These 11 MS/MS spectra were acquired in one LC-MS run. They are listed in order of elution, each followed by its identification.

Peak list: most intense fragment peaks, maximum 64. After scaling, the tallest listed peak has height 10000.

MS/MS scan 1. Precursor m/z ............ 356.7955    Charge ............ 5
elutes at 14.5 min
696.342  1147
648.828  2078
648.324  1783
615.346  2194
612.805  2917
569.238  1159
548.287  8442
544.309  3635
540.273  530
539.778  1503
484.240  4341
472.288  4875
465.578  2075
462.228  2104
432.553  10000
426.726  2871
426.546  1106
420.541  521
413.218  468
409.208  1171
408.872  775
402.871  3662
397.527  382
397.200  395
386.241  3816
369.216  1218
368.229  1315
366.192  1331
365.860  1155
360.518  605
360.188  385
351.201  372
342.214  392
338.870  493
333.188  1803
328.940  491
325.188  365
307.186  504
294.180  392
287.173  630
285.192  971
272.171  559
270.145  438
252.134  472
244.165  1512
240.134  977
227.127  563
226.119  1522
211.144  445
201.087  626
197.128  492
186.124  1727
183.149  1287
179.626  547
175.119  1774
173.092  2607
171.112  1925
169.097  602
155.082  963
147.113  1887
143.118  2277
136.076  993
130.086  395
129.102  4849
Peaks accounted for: 175.119 = y1; 333.188 = y3; 462.228 = y4; 696.342 = y6; 426.726 = y7^2; 484.240 = y8^2; 548.287 = y9^2; 365.860 = y9^3; 612.805 = y10^2; 408.872 = y10^3; 648.324 = y11^2; 432.553 = y11^3; 465.578 = y12^3; 186.124 = b2; 287.173 = b3; 386.241 = b4; 539.778 = y9-17^2; 169.097 = b2-17; 270.145 = b3-17; 368.229 = b4-18; 369.216 = b4-17; 143.118 = int VA-28; 171.112 = int VA; 173.092 = int AE-28; 201.087 = int AE; 366.192 = y9^3+i; 409.208 = y10^3+i; 648.828 = y11^2+i
Leading candidate: KGTVVAEKDRPHEGTR
Confidence: near certain, 99%
Other possibilities: none
PTMs: none | Elemental formula: C74H126N26O25 | Order not fixed by the main ion series: K1-G2, P11-H12, G14-T15

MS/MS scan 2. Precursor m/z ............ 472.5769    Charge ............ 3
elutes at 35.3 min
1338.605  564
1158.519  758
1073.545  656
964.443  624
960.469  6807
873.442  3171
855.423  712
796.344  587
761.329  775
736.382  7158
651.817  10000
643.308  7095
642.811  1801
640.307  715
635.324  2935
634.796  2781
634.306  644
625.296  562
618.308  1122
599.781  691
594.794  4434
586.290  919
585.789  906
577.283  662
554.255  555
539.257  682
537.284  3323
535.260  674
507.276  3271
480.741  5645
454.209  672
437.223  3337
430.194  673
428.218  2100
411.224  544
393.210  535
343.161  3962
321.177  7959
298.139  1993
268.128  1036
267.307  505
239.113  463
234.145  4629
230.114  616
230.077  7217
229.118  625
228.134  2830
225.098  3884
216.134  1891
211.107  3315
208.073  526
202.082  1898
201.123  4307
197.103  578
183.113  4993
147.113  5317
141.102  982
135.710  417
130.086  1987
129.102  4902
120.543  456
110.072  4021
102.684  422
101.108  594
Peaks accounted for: 147.113 = y1; 234.145 = y2; 321.177 = y3; 507.276 = y5; 736.382 = y7; 873.442 = y8; 437.223 = y8^2; 960.469 = y9; 480.741 = y9^2; 1073.545 = y10; 537.284 = y10^2; 594.794 = y11^2; 651.817 = y12^2; 228.134 = b2; 343.161 = b3; 129.102 = y1-18; 130.086 = y1-17; 216.134 = y2-18; 618.308 = y6-17; 855.423 = y8-18; 428.218 = y8-18^2; 585.789 = y11-18^2; 642.811 = y12-18^2; 643.308 = y12-17^2; 211.107 = b2-17; 183.113 = int IS-18; 197.103 = int SH-28; 201.123 = int IS; 202.082 = int ND-28; 225.098 = int SH; 229.118 = int DI; 230.077 = int ND; 230.114 = int TQ; 239.113 = int HT; 430.194 = int NDIS; 101.108 = K immonium; 110.072 = H immonium; 586.290 = y11-18^2+i
Leading candidate: INDISHTQSVSSK
Confidence: near certain, 99%
Other possibilities: none
PTMs: none | Elemental formula: C58H98N18O23 | Order not fixed by the main ion series: T7-Q8, S9-V10

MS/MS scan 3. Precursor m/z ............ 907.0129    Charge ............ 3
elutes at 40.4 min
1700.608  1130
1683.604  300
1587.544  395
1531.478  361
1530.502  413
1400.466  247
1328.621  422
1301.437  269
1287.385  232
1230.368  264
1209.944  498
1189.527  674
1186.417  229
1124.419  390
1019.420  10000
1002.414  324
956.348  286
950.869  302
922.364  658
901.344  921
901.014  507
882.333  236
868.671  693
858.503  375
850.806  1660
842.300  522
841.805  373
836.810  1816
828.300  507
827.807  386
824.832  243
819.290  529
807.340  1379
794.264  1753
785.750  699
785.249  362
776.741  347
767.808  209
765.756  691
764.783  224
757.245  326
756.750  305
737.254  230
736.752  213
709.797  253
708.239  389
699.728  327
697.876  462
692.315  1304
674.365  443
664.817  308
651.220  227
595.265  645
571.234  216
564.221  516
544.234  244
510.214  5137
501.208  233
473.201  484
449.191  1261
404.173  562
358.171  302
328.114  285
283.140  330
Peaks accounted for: 449.191 = y3; 564.221 = y4; 692.315 = y5; 807.340 = y6; 404.173 = y6^2; 922.364 = y7; 1019.420 = y8; 510.214 = y8^2; 1189.527 = y10; 595.265 = y10^2; 709.797 = y12^2; 824.832 = y14^2; 882.333 = y15^2; 950.869 = y16^2; 1209.944 = y21^2; 868.671 = y23^3; 358.171 = b4; 473.201 = b5; 544.234 = b6; 819.290 = b8; 956.348 = b9; 1186.417 = b11; 1301.437 = b12; 651.220 = b12^2; 708.239 = b13^2; 1530.502 = b14; 765.756 = b14^2; 794.264 = b15^2; 1700.608 = b16; 850.806 = b16^2; 501.208 = y8-18^2; 283.140 = b3-18; 699.728 = b13-17^2; 756.750 = b14-18^2; 757.245 = b14-17^2; 785.249 = b15-18^2; 785.750 = b15-17^2; 841.805 = b16-18^2; 842.300 = b16-17^2; 901.014 = parent-18^3; 901.344 = parent-17^3; 328.114 = int PDD; 571.234 = int PDDKD
Leading candidate: DGKGDAC(cam)DHDDDNDGIPDDKDNC(cam)R
Confidence: near certain, 99%
Other possibilities: none
PTMs: carbamidomethylation on C7 and carbamidomethylation on C23 | Elemental formula: C102H155N35O49S2 | Order not fixed by the main ion series: G2-K3, C7-D8, N22-R24

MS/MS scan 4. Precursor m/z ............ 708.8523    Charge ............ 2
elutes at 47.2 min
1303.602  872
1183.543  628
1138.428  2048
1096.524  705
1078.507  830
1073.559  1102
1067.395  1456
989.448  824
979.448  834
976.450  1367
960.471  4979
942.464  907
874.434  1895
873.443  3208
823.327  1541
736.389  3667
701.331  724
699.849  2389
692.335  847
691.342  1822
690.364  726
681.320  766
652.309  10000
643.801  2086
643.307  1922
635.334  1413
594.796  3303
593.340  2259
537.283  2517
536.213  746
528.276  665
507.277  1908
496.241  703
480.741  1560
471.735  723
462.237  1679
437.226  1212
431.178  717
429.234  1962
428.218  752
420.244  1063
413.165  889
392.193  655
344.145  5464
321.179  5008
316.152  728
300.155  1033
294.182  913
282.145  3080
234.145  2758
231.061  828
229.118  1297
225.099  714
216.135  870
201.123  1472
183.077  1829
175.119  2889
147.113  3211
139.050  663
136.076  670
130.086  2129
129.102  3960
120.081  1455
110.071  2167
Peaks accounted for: 147.113 = y1; 234.145 = y2; 321.179 = y3; 420.244 = y4; 507.277 = y5; 635.334 = y6; 736.389 = y7; 873.443 = y8; 437.226 = y8^2; 960.471 = y9; 480.741 = y9^2; 1073.559 = y10; 537.283 = y10^2; 594.796 = y11^2; 1303.602 = y12; 652.309 = y12^2; 229.118 = b2; 344.145 = b3; 681.320 = b6; 1096.524 = b10; 129.102 = y1-18; 130.086 = y1-17; 216.135 = y2-18; 428.218 = y8-18^2; 942.464 = y9-18; 471.735 = y9-18^2; 528.276 = y10-18^2; 643.307 = y12-18^2; 643.801 = y12-17^2; 979.448 = b9-18; 1078.507 = b10-18; 201.123 = a2; 316.152 = a3; 699.849 = parent-18^2; 225.099 = int SH; 231.061 = int N(deam)D; 431.178 = int N(deam)DIS; 110.071 = H immonium
Leading candidate: IN(deam)DISHTQSVSSK
Confidence: near certain, 99%
Other possibilities: none
PTMs: deamidation on N2 | Elemental formula: C58H97N17O24 | Order not fixed by the main ion series: none

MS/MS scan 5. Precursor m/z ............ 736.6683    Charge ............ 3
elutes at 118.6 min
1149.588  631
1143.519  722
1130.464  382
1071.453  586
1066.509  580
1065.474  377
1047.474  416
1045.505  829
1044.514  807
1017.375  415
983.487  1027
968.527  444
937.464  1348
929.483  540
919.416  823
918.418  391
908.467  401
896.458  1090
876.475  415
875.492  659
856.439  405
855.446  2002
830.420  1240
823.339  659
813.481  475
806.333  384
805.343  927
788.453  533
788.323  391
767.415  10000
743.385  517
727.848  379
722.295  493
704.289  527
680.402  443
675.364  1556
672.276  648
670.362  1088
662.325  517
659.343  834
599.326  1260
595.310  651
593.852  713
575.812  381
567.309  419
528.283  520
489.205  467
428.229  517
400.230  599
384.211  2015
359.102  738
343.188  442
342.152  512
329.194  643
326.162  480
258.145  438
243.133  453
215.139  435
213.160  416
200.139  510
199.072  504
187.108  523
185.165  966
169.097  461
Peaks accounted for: 329.194 = y3; 400.230 = y4; 528.283 = y5; 599.326 = y6; 670.362 = y7; 767.415 = y8; 384.211 = y8^2; 896.458 = y9; 983.487 = y10; 1143.519 = y11; 722.295 = b6; 823.339 = b7; 1065.474 = b9; 704.289 = b6-18; 805.343 = b7-18; 918.418 = b8-18; 169.097 = int PA; 215.139 = int TL; 243.133 = int LE
Leading candidate: QTFESETLEC(cam)SEPAAQAGPR
Confidence: near certain, 99%
Other possibilities: none
PTMs: carbamidomethylation on C10 | Elemental formula: C91H142N26O36S | Order not fixed by the main ion series: Q1-E6, L8-E9, G18-R20

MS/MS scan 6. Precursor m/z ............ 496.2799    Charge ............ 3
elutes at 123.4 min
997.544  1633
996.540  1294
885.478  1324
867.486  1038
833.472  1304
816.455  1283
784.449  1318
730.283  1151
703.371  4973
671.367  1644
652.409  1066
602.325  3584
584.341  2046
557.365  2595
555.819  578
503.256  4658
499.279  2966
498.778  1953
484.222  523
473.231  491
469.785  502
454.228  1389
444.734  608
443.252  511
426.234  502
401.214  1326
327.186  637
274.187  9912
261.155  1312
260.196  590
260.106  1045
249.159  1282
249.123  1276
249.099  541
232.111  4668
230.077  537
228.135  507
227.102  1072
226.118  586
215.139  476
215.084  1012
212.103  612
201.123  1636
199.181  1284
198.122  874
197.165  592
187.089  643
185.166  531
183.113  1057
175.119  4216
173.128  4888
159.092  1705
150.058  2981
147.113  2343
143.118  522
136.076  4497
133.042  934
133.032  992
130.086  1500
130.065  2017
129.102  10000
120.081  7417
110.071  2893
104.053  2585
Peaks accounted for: 175.119 = y1; 274.187 = y2; 503.256 = y4; 602.325 = y5; 703.371 = y6; 816.455 = y7; 584.341 = b5; 671.367 = b6; 784.449 = b7; 443.252 = b8^2; 885.478 = y8-18; 454.228 = b4-17; 327.186 = b6-18^2; 867.486 = b8-18
Leading candidate: KIDNISLTVNDVR
Confidence: near certain, 99%
Other possibilities: none
PTMs: none | Elemental formula: C63H111N19O22 | Order not fixed by the main ion series: K1-I5, N10-D11

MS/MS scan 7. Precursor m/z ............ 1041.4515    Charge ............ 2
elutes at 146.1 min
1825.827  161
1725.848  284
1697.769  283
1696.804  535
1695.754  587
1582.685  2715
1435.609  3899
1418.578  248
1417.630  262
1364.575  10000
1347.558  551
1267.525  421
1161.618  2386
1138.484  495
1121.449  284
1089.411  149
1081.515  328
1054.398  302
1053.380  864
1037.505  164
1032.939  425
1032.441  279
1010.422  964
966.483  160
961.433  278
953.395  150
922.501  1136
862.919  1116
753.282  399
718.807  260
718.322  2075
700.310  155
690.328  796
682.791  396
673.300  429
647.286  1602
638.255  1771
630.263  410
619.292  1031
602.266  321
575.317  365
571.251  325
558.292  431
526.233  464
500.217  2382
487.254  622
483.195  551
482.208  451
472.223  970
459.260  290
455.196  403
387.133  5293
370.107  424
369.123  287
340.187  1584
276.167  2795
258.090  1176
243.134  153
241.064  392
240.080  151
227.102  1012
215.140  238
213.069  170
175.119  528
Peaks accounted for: 175.119 = y1; 276.167 = y2; 638.255 = y5; 753.282 = y6; 953.395 = y8; 1010.422 = y9; 1138.484 = y10; 1267.525 = y11; 1364.575 = y12; 682.791 = y12^2; 1435.609 = y13; 1582.685 = y14; 1695.754 = y15; 961.433 = y17^2; 258.090 = b2; 387.133 = b3; 500.217 = b4; 647.286 = b5; 718.322 = b6; 1121.449 = y10-17; 1347.558 = y12-17; 1418.578 = y13-17; 240.080 = b2-18; 369.123 = b3-18; 482.208 = b4-18; 700.310 = b6-18; 472.223 = a4; 619.292 = a5; 690.328 = a6; 1032.441 = parent-18^2; 1032.939 = parent-17^2; 215.140 = int EL-28; 227.102 = int PE; 243.134 = int EL; 340.187 = int PEL; 487.254 = int PELF; 558.292 = int PELFA
Leading candidate: C(cam)PELFAPEQGSLDC(cam)SDTR
Confidence: near certain, 99%
Other possibilities: none
PTMs: carbamidomethylation on C1 and carbamidomethylation on C14 | Elemental formula: C85H132N24O33S2 | Order not fixed by the main ion series: S11-L12, C14-D16

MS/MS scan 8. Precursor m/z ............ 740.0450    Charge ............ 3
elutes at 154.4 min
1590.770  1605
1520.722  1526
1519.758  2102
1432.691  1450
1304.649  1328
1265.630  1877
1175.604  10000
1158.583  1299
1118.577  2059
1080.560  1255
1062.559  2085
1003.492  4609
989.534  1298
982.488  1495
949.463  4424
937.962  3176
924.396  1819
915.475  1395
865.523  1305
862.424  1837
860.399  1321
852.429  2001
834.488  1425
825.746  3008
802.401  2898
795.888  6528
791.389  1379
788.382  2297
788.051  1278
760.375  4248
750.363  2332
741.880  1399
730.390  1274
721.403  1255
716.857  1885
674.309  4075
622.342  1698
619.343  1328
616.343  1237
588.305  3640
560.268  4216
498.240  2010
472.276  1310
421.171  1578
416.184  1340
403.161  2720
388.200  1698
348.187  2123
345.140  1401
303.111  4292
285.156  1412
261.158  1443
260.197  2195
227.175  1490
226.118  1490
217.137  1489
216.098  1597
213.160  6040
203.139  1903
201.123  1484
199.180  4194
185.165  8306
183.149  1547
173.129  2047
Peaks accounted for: 261.158 = y2; 348.187 = y3; 560.268 = y5; 674.309 = y6; 802.401 = y7; 915.475 = y8; 1175.604 = y10; 588.305 = y10^2; 1304.649 = y11; 1432.691 = y13; 716.857 = y13^2; 1519.758 = y14; 760.375 = y14^2; 1590.770 = y15; 795.888 = y15^2; 852.429 = y16^2; 937.962 = y18^2; 1003.492 = y19^2; 213.160 = b2; 1158.583 = y10-17; 498.240 = b5-17; 185.165 = a2; 216.098 = int ASG; 285.156 = int GNI; 303.111 = int MGN; 345.140 = int SGAE; 616.343 = int PYIKN
Leading candidate: VLMGNIASGAEPYIKNPDSNK
Confidence: near certain, 99%
Other possibilities: none
PTMs: none | Elemental formula: C96H156N26O32S | Order not fixed by the main ion series: V1-L2, G4-N5, G9-A10, P12-Y13, P17-D18, N20-K21

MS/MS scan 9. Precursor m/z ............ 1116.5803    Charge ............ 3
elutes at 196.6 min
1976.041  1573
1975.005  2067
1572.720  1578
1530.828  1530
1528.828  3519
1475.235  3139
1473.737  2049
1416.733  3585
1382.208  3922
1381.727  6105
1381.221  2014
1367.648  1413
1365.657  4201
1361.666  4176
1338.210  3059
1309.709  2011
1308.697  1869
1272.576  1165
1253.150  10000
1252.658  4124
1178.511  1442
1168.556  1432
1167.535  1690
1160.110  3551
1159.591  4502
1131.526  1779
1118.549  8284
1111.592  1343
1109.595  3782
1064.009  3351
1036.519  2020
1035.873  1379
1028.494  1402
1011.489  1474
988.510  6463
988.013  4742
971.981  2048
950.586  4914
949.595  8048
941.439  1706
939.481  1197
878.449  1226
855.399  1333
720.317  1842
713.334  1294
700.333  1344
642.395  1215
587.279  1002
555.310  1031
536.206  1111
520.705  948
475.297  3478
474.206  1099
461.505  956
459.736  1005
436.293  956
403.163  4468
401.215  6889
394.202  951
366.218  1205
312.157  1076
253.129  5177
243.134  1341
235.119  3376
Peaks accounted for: 401.215 = y3; 642.395 = y5; 949.595 = y8; 475.297 = y8^2; 1109.595 = y9; 555.310 = y9^2; 1308.697 = y11; 939.481 = y16^2; 1975.005 = y17; 988.013 = y17^2; 1159.591 = y20^2; 1252.658 = y21^2; 1381.221 = y24^2; 1416.733 = y25^2; 243.134 = b2; 403.163 = b3; 587.279 = b5; 713.334 = b7-18; 1011.489 = b18-18^2; 436.293 = int PPLK; 988.510 = y17^2+i; 1253.150 = y21^2+i; 1309.709 = y11+i; 1381.727 = y24^2+i
Leading candidate: LEC(cam)LASGIWTNKPPQC(cam)LAAQC(cam)PPLKIPER
Confidence: very likely, 90%
Other possibilities: none
PTMs: carbamidomethylation on C3, carbamidomethylation on C16 and carbamidomethylation on C21 | Elemental formula: C147H239N41O42S3 | Order not fixed by the main ion series: L1-E2, S6-I8, T10-K12, P14-A18, A19-Q20, P22-L24, K25-I26, P27-R29

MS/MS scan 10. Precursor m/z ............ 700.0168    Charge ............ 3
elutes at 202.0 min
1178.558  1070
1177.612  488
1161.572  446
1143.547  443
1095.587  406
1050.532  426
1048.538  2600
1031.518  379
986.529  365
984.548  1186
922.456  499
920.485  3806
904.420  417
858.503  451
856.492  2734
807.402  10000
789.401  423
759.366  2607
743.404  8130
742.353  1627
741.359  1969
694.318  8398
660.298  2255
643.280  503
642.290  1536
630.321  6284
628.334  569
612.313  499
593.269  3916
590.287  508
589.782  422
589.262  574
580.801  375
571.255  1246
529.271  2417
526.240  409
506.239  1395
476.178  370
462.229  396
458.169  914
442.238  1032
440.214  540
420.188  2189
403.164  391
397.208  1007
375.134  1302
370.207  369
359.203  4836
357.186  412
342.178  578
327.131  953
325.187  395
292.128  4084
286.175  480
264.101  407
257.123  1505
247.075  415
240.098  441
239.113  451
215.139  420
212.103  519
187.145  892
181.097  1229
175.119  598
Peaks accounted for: 175.119 = y1; 359.203 = y3; 506.239 = y4; 593.269 = y5; 694.318 = y6; 807.402 = y7; 920.485 = y8; 1048.538 = y9; 247.075 = b2; 375.134 = b3; 476.178 = b4; 589.262 = b5; 660.298 = b6; 759.366 = b7; 1178.558 = b10; 342.178 = y3-17; 442.238 = y4-64; 529.271 = y5-64; 630.321 = y6-64; 743.404 = y7-64; 789.401 = y7-18; 856.492 = y8-64; 984.548 = y9-64; 1031.518 = y9-17; 458.169 = b4-18; 571.255 = b5-18; 642.290 = b6-18; 643.280 = b6-17; 741.359 = b7-18; 742.353 = b7-17; 904.420 = b8-18; 187.145 = int TL-28; 215.139 = int TL; 257.123 = int QQ; 286.175 = int TLA; 292.128 = int YQ; 370.207 = int QQI; 420.188 = int YQQ
Leading candidate: MDQTLAVYQQILTSM(ox)PSR
Confidence: near certain, 99%
Other possibilities: none
PTMs: oxidation on M15 | Elemental formula: C89H148N24O30S2 | Order not fixed by the main ion series: M1-D2, Y8-Q9, P16-S17

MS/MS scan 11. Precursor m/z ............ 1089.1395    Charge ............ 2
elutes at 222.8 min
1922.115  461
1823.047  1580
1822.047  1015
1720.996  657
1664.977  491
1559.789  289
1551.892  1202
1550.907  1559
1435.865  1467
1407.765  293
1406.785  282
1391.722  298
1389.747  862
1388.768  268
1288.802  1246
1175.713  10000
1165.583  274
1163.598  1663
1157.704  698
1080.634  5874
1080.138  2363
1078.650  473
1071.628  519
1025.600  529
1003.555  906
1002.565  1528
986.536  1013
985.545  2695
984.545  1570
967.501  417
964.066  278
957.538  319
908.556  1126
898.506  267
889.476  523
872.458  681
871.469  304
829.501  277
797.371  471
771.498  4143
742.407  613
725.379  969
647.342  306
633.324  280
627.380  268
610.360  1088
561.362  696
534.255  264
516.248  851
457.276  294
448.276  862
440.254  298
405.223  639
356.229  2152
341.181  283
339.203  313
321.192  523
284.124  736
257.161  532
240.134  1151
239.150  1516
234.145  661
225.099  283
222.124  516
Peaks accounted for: 234.145 = y2; 448.276 = y4; 561.362 = y5; 771.498 = y7; 908.556 = y8; 1175.713 = y11; 1288.802 = y12; 1435.865 = y13; 1720.996 = y16; 1822.047 = y17; 257.161 = b2; 356.229 = b3; 457.276 = b4; 627.380 = b6; 742.407 = b7; 889.476 = b8; 1002.565 = b9; 1406.785 = b13; 1157.704 = y11-18; 239.150 = b2-18; 240.134 = b2-17; 339.203 = b3-17; 440.254 = b4-17; 610.360 = b6-17; 725.379 = b7-17; 871.469 = b8-18; 872.458 = b8-17; 984.545 = b9-18; 1388.768 = b13-18; 1389.747 = b13-17; 1080.138 = parent-18^2; 1080.634 = parent-17^2; 405.223 = int PGLH; 1823.047 = y17+i
Leading candidate: QKVTGLDFIPGLHPILTLSK
Confidence: near certain, 99%
Other possibilities: none
PTMs: none | Elemental formula: C102H169N25O27 | Order not fixed by the main ion series: Q1-K2, G5-L6, P10-L12, P14-I15, T17-L18, S19-K20

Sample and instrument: The analysed material came from Homo sapiens. Conditions of this sample: material: peripheral blood mononuclear cell nuclear extract; treatment: none (nuclear proteome); extract: nuclear extract, FASP digest; method: label-free, UPS2 spike-in. The protease here was trypsin. Fragmented by HCD.